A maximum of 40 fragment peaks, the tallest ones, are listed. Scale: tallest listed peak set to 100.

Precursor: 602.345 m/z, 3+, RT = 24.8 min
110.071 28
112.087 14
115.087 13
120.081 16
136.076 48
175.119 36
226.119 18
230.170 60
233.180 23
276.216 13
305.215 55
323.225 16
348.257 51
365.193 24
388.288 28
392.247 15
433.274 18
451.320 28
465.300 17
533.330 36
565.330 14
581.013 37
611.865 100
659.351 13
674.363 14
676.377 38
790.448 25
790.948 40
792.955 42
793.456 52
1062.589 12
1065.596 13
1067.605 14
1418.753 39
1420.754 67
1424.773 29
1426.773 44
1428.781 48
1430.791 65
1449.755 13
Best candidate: (+304.21)-STM(+15.99)GK(+304.21)PQRLY
Match confidence: 0.60
Explained peaks:
m/z 112.087: imm. R-NH3
m/z 136.076: imm. Y
m/z 305.215: intact tag
m/z 392.247: b1
m/z 465.300: a2
m/z 565.330: b5^2+
m/z 581.013: precursor-CH4SO^3+
m/z 659.351: y5-NH3
m/z 676.377: y5

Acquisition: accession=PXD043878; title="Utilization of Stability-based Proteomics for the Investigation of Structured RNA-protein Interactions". Sample from Homo sapiens. The sample: strain: LNCaP; material: nuclear lysate. Digestion was done with trypsin. Instrument used: Orbitrap Exploris 480. Fragmentation used: HCD.